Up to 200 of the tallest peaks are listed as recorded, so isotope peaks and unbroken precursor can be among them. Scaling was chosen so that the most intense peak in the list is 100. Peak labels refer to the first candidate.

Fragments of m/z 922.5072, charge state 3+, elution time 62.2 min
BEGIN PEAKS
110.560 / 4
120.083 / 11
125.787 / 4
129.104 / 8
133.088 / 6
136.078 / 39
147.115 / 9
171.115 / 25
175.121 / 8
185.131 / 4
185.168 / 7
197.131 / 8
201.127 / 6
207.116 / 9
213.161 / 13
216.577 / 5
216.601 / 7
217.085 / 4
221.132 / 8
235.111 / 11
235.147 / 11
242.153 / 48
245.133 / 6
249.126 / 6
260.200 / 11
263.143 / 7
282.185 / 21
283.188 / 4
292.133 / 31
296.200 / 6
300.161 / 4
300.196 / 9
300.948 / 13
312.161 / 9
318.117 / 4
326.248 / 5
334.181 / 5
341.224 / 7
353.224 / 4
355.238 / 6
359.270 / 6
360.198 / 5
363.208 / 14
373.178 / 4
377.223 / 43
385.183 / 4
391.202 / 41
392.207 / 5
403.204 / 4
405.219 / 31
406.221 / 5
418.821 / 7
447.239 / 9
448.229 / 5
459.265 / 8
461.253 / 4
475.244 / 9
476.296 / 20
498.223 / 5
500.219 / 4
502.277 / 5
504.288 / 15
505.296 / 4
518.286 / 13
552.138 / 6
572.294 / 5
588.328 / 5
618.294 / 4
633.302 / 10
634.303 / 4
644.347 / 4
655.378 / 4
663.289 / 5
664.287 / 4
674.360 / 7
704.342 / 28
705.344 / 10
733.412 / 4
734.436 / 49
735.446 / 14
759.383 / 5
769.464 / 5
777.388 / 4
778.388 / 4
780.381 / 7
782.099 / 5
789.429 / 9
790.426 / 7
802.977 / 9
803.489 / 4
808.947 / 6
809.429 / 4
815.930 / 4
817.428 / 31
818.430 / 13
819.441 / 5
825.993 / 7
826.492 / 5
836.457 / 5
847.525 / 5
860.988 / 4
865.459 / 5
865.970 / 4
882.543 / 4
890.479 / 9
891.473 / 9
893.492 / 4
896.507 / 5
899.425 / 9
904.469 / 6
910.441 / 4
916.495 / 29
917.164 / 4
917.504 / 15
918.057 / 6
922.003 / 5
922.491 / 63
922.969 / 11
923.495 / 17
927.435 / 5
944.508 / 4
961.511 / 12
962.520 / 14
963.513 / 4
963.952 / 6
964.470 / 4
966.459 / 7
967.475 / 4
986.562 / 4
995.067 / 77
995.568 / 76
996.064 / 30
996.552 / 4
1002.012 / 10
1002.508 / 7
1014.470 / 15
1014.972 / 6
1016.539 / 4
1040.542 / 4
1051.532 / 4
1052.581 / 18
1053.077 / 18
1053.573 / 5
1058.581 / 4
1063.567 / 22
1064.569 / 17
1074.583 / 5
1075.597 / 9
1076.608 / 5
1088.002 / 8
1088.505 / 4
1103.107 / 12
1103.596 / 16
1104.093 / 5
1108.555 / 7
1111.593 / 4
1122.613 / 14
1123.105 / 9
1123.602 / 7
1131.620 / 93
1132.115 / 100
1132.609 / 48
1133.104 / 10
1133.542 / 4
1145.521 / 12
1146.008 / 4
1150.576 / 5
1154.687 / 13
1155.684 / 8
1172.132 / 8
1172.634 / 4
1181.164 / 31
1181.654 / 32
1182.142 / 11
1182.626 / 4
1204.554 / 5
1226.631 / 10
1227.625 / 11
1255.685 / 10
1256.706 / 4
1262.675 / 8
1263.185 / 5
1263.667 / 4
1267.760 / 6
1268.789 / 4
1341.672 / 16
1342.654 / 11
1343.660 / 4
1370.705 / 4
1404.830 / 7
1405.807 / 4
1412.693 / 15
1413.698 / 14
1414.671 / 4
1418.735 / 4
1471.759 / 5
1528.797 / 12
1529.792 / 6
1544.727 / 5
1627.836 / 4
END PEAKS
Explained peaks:
1132.115,y21(2+)+i
1131.620,y21(2+)
995.067,y18(2+)
995.568,y18(2+)+i
734.436,y6
1132.609,y21(2+)+2i
242.153,b3
377.223,a4
391.202,internal GAYV
136.078,Y immonium
292.133,internal GAY
405.219,b4
996.064,y18(2+)+2i
916.495,prec-H2O(3+)
171.115,b2
476.296,a5
1053.077,y19(2+)+i
1052.581,y19(2+)
504.288,b5
735.446,y6+i
1122.613,y21-H2O(2+)
1154.687,y10
1103.107,y20(2+)
120.083,F immonium
260.200,y2
1133.104,y21(2+)+3i
1123.105,y21-H2O(2+)+i
802.977,y14(2+)
475.244,internal PFMV
147.115,y1
1262.675,y23(2+)
129.104,y1-H2O
1155.684,y10+i
1123.602,y21-H2O(2+)+2i
1404.830,y12
359.270,y3
1053.573,y19(2+)+2i
588.328,internal PFMVL
1263.185,y23(2+)+i
406.221,b4+i
759.383,b8-H2O
334.181,internal AYV
847.525,y7
392.207,internal GAYV+i
1016.539,b20(2+)
777.388,b8
373.178,internal VGTD
644.347,b7-H2O
778.388,b8+i
505.296,b5+i
Peptide call: IGAYVGTDPTADSLHLGHLIPFMVLK
Chance of being right: 0.99
Mods: none; Error: +13.6 ppm; Share of listed intensity explained: 47%; Cleavages seen: 15 of 25; Observed mass: 2764.500 Da; Residues the ladder does not order: I1-G2, P9-D12, S13-L14, H15-L16, G17-L19, P21-M23
Another precursor seems to contribute: VSLMADYFVIADAASNR, 2+, precursor 921.97. Ions: y1 175.121, b3 300.196, y4 447.239, b5 502.277, y6 633.302, y7 704.342, y8 817.428, b8 927.435, y10 1063.567, y11 1226.631, y13 1412.693

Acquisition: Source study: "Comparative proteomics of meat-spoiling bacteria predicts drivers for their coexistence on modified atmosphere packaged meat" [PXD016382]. Experimental condition: material: bacterial cells; medium: meat simulation medium; time: exponential growth phase. The peptides result from digestion with trypsin. Instrument: Q Exactive HF-X; fragmentation: HCD.